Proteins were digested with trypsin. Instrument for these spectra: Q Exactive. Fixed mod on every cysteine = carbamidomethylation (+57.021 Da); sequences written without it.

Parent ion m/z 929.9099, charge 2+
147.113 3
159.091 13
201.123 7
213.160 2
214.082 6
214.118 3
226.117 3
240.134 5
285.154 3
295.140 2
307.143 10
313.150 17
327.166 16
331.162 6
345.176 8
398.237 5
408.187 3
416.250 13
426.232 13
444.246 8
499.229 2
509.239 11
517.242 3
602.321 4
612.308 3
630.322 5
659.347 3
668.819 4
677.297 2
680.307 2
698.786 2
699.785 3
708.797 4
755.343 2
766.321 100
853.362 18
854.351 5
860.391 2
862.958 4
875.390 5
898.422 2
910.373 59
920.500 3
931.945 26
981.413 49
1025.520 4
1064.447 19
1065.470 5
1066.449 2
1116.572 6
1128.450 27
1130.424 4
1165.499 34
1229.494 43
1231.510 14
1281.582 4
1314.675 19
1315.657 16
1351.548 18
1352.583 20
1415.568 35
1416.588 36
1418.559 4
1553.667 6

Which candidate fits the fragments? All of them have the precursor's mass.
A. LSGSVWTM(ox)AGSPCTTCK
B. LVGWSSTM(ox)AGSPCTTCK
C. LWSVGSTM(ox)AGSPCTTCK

Answer: A, LSGSVWTM(ox)AGSPCTTCK.

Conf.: near certain, 99%
Matched peaks:
147.113,y1
307.143,y2
408.187,y3
509.239,y4
766.321,y6
853.362,y7
910.373,y8
981.413,y9
1128.450,y10
1229.494,y11
1415.568,y12
201.123,b2
345.176,b4
444.246,b5
630.322,b6
1064.447,y10-CH4SO
1165.499,y11-CH4SO
699.785,y12-NH3^2+
240.134,b3-H2O
327.166,b4-H2O
426.232,b5-H2O
612.308,b6-H2O
860.391,b8-H2O
416.250,a5
313.150,int(AGSP)
331.162,int(SGSV)
159.091,Imm-W